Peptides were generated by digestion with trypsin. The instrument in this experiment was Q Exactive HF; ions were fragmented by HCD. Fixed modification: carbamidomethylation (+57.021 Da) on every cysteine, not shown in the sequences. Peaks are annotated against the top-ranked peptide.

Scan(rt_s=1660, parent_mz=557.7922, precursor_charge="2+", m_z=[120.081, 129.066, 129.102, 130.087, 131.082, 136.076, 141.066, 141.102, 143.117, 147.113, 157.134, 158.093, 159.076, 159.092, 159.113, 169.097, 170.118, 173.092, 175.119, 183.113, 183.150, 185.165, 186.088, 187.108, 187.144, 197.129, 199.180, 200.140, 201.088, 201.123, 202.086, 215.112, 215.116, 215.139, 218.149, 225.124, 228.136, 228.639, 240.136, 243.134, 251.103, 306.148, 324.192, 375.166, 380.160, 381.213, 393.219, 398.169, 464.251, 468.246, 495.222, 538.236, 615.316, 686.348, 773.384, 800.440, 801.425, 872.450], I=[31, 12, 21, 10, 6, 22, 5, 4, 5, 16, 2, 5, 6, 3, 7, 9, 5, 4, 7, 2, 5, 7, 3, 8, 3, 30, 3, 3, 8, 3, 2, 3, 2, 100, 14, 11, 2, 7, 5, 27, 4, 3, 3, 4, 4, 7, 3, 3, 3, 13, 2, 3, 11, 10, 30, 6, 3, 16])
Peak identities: y1 +K = 147.113 | y2 +A = 218.149 | y3 +Y = 381.213 | y4 +S = 468.246 | y5 +F = 615.316 | y6 +A = 686.348 | y7 +S = 773.384 | y8 +V = 872.450 | b2 +EI = 243.134 | y1-18 = 129.102 | y1-17 = 130.087 | y2-18 = 200.140 | y2-17 = 201.123 | b2-18 = 225.124 | b3-18 = 324.192 | a2 = 215.139 | int. SA-28 = 131.082 | int. SA-18 = 141.066 | int. SA = 159.076 | int. VS-28 = 159.113 | int. VS-18 = 169.097 | int. VS = 187.108 | int. SY = 251.103 | int. FSY-18 = 380.160 | int. FSY = 398.169 | immonium F = 120.081 | immonium Y = 136.076
Proposed peptides:
- EIVSAFSYAK, 0.99
PTMs: none | Chemical formula: C52H79N11O16 | Precursor error: -0.7 ppm | Backbone bonds with an ion: 8 of 9 | Precursor neutral mass: 1113.570 Da